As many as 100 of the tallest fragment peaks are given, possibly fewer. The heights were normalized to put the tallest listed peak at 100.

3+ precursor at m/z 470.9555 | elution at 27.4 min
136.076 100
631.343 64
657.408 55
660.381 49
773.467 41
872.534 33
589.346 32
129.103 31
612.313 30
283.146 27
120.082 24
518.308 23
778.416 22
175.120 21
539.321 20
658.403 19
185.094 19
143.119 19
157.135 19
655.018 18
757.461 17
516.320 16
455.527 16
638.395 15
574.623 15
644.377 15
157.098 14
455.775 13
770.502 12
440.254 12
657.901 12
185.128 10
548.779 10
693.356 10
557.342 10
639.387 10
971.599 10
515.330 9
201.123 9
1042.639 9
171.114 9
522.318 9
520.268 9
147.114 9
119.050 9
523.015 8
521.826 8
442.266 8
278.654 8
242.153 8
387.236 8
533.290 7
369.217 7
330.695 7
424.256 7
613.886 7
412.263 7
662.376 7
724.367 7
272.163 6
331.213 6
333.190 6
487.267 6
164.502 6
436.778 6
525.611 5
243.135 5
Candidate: PSLAAVVLAAGKGTR (prob. 99%)
PTMs: none
Theoretical neutral mass: 1409.8354 Da
Error: +6.5 ppm
Intensity explained: 39%
Measured neutral mass: 1409.845 Da
Assignments: [(657.41, "y14^2"), (660.38, "y7"), (773.47, "y8"), (872.53, "y9"), (589.35, "y6"), (518.31, "y5"), (175.12, "y1"), (539.32, "b6"), (185.09, "b2"), (638.40, "b7"), (157.10, "a2"), (440.25, "b5"), (557.34, "y12^2"), (971.60, "y10"), (1042.64, "y11"), (521.83, "y11^2"), (242.15, "internal AAV"), (387.24, "y8^2"), (369.22, "b4"), (330.70, "y7^2"), (613.89, "y13^2"), (272.16, "internal SLA"), (333.19, "y3"), (436.78, "y9^2")]

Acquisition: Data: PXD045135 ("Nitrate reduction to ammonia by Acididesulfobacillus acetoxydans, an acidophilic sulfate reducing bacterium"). Species sampled: Acididesulfobacillus acetoxydans. Recorded for this sample: strain: DSM 29876; material: cells; medium: anoxic basal medium with glycerol and yeast extract; time: mid-exponential phase; treatment: nitrate as electron acceptor (20 mM nitrate). Protease for the digest: trypsin. Fragmentation by HCD; spectra measured on Orbitrap Exploris 480.